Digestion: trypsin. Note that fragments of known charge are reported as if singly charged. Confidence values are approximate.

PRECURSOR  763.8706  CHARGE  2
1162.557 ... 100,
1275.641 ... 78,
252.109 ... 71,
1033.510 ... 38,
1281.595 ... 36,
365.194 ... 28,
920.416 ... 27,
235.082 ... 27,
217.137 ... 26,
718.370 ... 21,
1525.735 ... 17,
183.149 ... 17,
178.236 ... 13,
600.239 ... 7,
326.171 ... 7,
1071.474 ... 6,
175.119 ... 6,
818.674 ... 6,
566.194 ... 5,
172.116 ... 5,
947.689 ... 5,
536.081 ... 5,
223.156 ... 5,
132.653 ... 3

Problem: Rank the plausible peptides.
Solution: NHIELSDLQGNMR
Confidence: 99%

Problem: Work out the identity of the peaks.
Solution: 175.119 y1 | 235.082 b2-NH3 | 252.109 b2 | 365.194 b3 | 718.370 y6 | 920.416 y8 | 1033.510 y9 | 1162.557 y10 | 1275.641 y11

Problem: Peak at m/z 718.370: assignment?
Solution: m/z 718.370 corresponds to y6, i.e. the last 6 residues (LQGNMR), charge 1+.

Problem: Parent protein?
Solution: Very low-density lipoprotein receptor-like isoform X8 (LOC118276760, A0A9R0DX10, Spodoptera frugiperda), residues 598 to 610; the same sequence is also encoded elsewhere (other genes: 1).